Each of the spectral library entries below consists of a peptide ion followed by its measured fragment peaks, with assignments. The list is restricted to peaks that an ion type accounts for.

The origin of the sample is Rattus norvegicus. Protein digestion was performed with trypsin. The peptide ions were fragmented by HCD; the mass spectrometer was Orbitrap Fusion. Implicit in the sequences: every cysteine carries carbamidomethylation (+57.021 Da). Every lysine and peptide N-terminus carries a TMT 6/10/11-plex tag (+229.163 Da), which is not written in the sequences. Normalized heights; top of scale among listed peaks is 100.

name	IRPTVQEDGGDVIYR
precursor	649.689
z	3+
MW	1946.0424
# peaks
* 136.076 23 "Imm-Y"
* 157.108 2 "y1-18"
* 158.092 10 "y1-17"
* 175.119 38 "y1"
* 230.077 5 "DGG internal"
* 230.170 12 "tag ion"
* 250.182 3 "b2(2+)"
* 290.195 2 "b3-17(2+)"
* 315.260 5 "a1"
* 321.156 21 "y2-17"
* 329.146 5 "GGDV internal"
* 338.182 14 "y2"
* 340.227 4 "b4-18(2+)"
* 340.719 3 "b4-17(2+)"
* 343.255 10 "b1"
* 345.104 8 "DGGD internal"
* 349.232 4 "b4(2+)"
* 398.767 3 "b5(2+)"
* 434.240 4 "y3-17"
* 451.266 11 "y3"
* 462.796 10 "b6(2+)"
* 482.329 28 "b2-17"
* 499.357 3 "b2"
* 527.317 9 "b7(2+)"
* 550.335 48 "y4"
* 584.831 29 "b8(2+)"
* 613.341 5 "b9(2+)"
* 641.852 10 "b10(2+)"
* 644.019 4 "parent-17(3+)"
* 665.362 3 "y5"
* 680.430 25 "b4-17"
* 690.360 6 "b11-18(2+)"
* 690.857 8 "b11-17(2+)"
* 699.365 100 "b11(2+)"
* 722.383 4 "y6"
* 748.900 9 "b12(2+)"
* 749.401 10 "b12(2+) 13C"
* 768.530 6 "a5"
* 779.405 38 "y7"
* 779.498 11 "b5-17"
* 796.525 4 "b5"
* 894.431 16 "y8"
* 924.583 3 "b6"
* 1005.464 3 "y9-18"
* 1023.474 12 "y9"
* 1134.507 8 "y10-17"
* 1151.531 7 "y10"
* 1168.647 2 "b8"
* 1250.599 3 "y11"
* 1397.721 13 "b11"
* 1448.700 5 "y13"
* 1449.703 6 "y13 13C"
END
Confidence in the match: secure

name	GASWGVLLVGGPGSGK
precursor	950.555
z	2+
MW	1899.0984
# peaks
* 159.092 7 "Imm-W"
* 230.170 100 "tag ion"
* 287.192 17 "b1"
* 330.234 16 "a2"
* 358.229 24 "b2"
* 376.276 25 "y1"
* 417.266 10 "a3"
* 433.297 14 "y2"
* 445.261 30 "b3"
* 520.331 7 "y3"
* 603.345 14 "a4"
* 631.339 11 "b4"
* 660.367 6 "a5"
* 674.403 26 "y5"
* 688.362 59 "b5"
* 731.425 15 "y6"
* 759.437 31 "a6"
* 787.430 49 "b6"
* 788.447 42 "y7"
* 872.519 6 "a7"
* 887.515 15 "y8"
* 900.514 34 "b7"
* 1000.602 6 "y9"
* 1013.597 19 "b8"
* 1112.667 7 "b9"
* 1113.684 6 "y10"
END
Confidence in the match: secure

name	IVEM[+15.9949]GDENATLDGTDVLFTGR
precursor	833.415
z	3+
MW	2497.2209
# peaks
* 120.081 12 "Imm-F"
* 158.092 15 "y1-17"
* 173.056 7 "GD internal"
* 175.119 22 "y1"
* 186.087 8 "NA internal"
* 199.071 6 "TD-18 internal"
* 201.123 6 "VE-28 internal"
* 215.114 7 "y2-17"
* 217.082 7 "TD internal"
* 226.082 12 "EN-18 internal"
* 229.118 7 "VE internal"
* 230.170 53 "tag ion"
* 232.140 17 "y2"
* 244.093 7 "EN internal"
* 245.077 9 "DE internal"
* 256.093 17 "DGT-18 internal"
* 274.103 6 "DGT internal"
* 277.085 6 "EM[+15.9949] internal"
* 315.259 21 "a1"
* 316.162 12 "y3-17"
* 320.091 7 "M[+15.9949]GD internal"
* 333.188 29 "y3"
* 343.255 53 "b1"
* 373.172 6 "GTDV internal"
* 389.130 13 "DGTD internal"
* 414.328 12 "a2"
* 442.323 70 "b2"
* 449.134 5 "EM[+15.9949]GD internal"
* 463.230 8 "y4-17"
* 480.256 35 "y4"
* 543.371 12 "a3"
* 571.366 100 "b3"
* 593.341 33 "y5"
* 654.403 14 "b4-64"
* 692.409 70 "y6"
* 711.425 13 "b5-64"
* 718.401 30 "b4"
* 775.422 17 "b5"
* 807.436 19 "y7"
* 826.451 48 "b6-64"
* 890.449 40 "b6"
* 908.482 12 "y8"
* 947.494 9 "y9-18"
* 955.494 17 "b7-64"
* 965.505 75 "y9"
* 991.494 6 "a7"
* 1019.492 24 "b7"
* 1062.520 11 "y10-18"
* 1069.537 18 "b8-64"
* 1080.531 59 "y10"
* 1133.533 11 "b8"
* 1140.573 7 "b9-64"
* 1193.615 21 "y11"
* 1204.568 7 "b9"
* 1287.605 8 "b10-18"
* 1294.664 16 "y12"
END
Confidence in the match: secure